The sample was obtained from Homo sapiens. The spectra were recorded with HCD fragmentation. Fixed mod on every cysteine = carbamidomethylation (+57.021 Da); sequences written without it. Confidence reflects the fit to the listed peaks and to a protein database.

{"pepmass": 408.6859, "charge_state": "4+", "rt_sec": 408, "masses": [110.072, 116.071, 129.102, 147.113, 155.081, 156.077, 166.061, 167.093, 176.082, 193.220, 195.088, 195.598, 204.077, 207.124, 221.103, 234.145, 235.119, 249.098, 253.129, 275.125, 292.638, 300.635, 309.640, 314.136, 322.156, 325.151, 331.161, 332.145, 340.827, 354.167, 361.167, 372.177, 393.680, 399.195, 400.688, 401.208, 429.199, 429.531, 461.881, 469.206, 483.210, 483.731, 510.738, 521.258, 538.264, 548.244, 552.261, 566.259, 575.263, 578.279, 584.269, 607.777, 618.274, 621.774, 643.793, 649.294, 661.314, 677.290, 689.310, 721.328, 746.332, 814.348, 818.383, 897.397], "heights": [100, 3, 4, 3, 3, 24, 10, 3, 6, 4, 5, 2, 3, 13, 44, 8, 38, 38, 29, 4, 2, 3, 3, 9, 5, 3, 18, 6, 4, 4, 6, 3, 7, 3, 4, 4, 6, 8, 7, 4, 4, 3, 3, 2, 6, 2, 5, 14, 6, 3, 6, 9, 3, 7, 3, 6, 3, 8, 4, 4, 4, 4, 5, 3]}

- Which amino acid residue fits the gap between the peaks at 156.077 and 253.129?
  Observed 97.052, residue mass 97.053, matched to proline (P).

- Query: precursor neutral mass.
  1630.714 Da, which is the difference m/z − 1.00728 multiplied by 4.

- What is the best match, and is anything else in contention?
  (pyro)-QHPHGHHPHGHHPH
Chance of being right: 0.99
Competing matches: none in contention

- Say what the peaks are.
  156.08 is y1 | 253.13 is y2 | 195.60 is y3^2 | 584.27 is y5 | 292.64 is y5^2 | 721.33 is y6 | 361.17 is y6^2 | 818.38 is y7 | 575.26 is y10^2 | 643.79 is y11^2 | 429.53 is y11^3 | 461.88 is y12^3 | 249.10 is b2 | 483.21 is b4 | 677.29 is b6 | 814.35 is b7 | 621.77 is b11^2 | 235.12 is y2-18 | 372.18 is y3-18 | 221.10 is a2 | 649.29 is a6 | 167.09 is internal-HG-28 | 195.09 is internal-HG | 275.13 is internal-HH | 332.15 is internal-HGH | 429.20 is internal-HPHG | 469.21 is internal-HGHH | 566.26 is internal-PHGHH | 110.07 is immonium H

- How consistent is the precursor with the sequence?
  Against the calculated m/z of 408.6861, the error is -0.4 ppm.

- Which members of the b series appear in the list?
  b2, b4, b6, b7 and b11.

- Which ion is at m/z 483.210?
  Peak at m/z 483.210, assigned b4: the first 4 residues (QHPH), charge 1+.